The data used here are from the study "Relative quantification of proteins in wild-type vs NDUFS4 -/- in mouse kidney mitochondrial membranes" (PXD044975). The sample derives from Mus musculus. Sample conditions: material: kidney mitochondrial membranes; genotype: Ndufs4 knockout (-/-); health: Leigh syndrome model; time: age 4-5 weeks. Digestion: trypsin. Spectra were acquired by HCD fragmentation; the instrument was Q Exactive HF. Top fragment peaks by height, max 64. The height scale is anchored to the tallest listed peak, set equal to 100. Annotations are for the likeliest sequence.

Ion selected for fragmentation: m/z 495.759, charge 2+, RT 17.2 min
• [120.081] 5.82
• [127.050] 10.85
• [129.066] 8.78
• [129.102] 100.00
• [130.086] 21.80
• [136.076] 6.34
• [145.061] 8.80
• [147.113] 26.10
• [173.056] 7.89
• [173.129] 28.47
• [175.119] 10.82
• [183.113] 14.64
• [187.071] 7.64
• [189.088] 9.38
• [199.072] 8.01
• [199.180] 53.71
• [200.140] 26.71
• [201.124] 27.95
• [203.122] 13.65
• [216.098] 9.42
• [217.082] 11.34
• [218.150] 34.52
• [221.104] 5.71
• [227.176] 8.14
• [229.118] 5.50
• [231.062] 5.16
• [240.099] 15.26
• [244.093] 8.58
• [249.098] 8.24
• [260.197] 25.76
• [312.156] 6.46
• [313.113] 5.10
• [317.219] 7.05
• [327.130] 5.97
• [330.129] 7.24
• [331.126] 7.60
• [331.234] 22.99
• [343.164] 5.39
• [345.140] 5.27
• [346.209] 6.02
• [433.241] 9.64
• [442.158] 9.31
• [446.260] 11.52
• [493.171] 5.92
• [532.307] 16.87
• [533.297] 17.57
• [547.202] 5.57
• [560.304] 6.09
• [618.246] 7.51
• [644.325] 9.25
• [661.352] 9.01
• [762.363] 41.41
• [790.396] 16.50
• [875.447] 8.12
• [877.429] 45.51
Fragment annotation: {"a2": 173.129, "b2-H2O": 183.113, "b2": 201.124, "y2": 260.197, "b3-H2O": 312.156, "internal-QSD-H2O": 313.113, "internal-SEQ-H2O": 327.130, "internal-QSD": 331.126, "y3": 331.234, "internal-SEQ": 345.140, "y4": 446.260, "y5": 533.297, "y6-NH3": 644.325, "y6": 661.352, "y7": 790.396, "y8": 877.429}
Candidate: ISEQSDAKL, 98%
Mods: none
Matched intensity: 31%
Bond coverage: 7 of 8
From protein: ATP synthase F(1) complex subunit alpha, mitochondrial (Atp5f1a, Q03265)
Neutral mass: 989.503 Da
Specificity: one end was not made by the enzyme